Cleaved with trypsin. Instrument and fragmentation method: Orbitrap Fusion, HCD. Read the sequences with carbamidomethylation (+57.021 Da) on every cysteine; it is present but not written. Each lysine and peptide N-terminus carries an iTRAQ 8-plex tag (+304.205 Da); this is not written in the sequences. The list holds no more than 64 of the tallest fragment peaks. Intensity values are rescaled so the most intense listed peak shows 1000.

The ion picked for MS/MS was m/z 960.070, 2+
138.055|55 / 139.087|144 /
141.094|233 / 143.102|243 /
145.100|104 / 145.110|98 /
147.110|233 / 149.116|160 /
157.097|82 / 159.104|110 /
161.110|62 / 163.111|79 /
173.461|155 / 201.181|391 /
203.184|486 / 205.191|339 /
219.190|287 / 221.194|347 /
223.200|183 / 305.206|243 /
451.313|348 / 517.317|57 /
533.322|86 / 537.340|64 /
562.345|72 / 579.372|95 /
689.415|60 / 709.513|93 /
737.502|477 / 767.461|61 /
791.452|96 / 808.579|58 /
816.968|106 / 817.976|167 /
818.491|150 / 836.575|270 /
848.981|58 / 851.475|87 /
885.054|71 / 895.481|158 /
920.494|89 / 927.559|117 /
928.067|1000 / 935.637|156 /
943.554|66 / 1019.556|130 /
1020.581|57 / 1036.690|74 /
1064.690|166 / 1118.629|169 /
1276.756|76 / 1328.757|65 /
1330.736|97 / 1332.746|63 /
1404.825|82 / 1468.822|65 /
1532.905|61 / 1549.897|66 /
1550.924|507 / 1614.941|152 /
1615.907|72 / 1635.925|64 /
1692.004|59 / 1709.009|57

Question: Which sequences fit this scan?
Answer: KVVEM[Oxidation]EQK
Assignment confidence: 99%

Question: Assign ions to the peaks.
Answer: {"451.313": "y1", "562.345": "y2-NH3", "579.372": "y2", "709.513": "a1", "737.502": "b1", "791.452": "y4-CH4SO", "808.579": "a2", "836.575": "b2", "920.494": "y5-CH4SO", "928.067": "precursor-CH4SO 2+", "935.637": "b3", "1019.556": "y6-CH4SO", "1036.690": "a4", "1064.690": "b4", "1118.629": "y7-CH4SO", "1276.756": "b6-CH4SO", "1404.825": "b7-CH4SO", "1468.822": "b7"}